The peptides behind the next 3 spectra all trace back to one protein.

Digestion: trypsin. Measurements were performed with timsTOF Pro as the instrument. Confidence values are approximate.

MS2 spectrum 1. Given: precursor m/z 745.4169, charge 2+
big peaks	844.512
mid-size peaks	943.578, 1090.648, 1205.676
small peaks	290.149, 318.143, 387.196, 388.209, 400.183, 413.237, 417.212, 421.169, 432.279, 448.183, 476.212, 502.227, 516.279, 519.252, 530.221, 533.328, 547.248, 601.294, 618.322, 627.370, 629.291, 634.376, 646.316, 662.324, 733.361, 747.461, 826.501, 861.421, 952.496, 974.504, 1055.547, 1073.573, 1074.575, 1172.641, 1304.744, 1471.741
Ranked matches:
1. ANVDFVPLTTLTAK (very strong, 99%)
Peak identities:
m/z 400.183: b(4)
m/z 413.237: int. PLTT
m/z 432.279: y(4)
m/z 476.212: int. NVDF
m/z 519.252: a(5)
m/z 530.221: b(5)-NH3
m/z 533.328: y(5)
m/z 547.248: b(5)
m/z 618.322: a(6)
m/z 627.370: int. PLTTLT
m/z 629.291: b(6)-NH3
m/z 634.376: y(6)
m/z 646.316: b(6)
m/z 747.461: y(7)
m/z 826.501: y(8)-H2O
m/z 844.512: y(8)
m/z 943.578: y(9)
m/z 1090.648: y(10)
m/z 1205.676: y(11)
m/z 1304.744: y(12)

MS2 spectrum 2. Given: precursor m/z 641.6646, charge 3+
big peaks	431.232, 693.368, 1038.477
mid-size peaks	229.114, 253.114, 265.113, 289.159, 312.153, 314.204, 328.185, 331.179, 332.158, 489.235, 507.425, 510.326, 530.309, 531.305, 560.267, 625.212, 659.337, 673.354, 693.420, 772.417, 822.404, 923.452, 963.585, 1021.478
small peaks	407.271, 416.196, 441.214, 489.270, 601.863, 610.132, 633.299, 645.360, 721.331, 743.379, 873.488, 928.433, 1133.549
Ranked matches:
1. VEIPSFVIDTEYLQNR (very strong, 99%)
Peak identities:
m/z 229.114: b(2)
m/z 289.159: y(2)
m/z 314.204: a(3)
m/z 328.185: int. VID
m/z 332.158: int. PSF
m/z 530.309: y(4)
m/z 645.360: a(6)
m/z 659.337: int. PSFVID
m/z 673.354: b(6)
m/z 693.368: y(5)
m/z 772.417: b(7)
m/z 822.404: y(6)
m/z 923.452: y(7)
m/z 1038.477: y(8)
m/z 1133.549: y(9)-H2O

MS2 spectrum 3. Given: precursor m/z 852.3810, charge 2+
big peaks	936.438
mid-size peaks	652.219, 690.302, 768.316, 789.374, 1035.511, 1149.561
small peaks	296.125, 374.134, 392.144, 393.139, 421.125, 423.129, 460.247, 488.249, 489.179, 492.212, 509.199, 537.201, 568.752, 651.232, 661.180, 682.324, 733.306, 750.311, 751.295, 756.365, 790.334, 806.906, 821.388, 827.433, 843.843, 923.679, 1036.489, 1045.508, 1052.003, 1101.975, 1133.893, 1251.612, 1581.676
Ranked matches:
1. EFDYNVFVDDANQK (very strong, 99%)
Peak identities:
m/z 374.134: b(3)-H2O
m/z 392.144: b(3)
m/z 393.139: int. DYN
m/z 460.247: y(4)
m/z 537.201: b(4)-H2O
m/z 651.232: b(5)-H2O
m/z 652.219: b(5)-NH3
m/z 690.302: y(6)
m/z 750.311: b(6)-H2O
m/z 751.295: b(6)-NH3
m/z 768.316: b(6)
m/z 789.374: y(7)
m/z 936.438: y(8)
m/z 1035.511: y(9)
m/z 1149.561: y(10)

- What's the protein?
  Apolipoprotein B (APOB, A0A673Z788, Salmo trutta).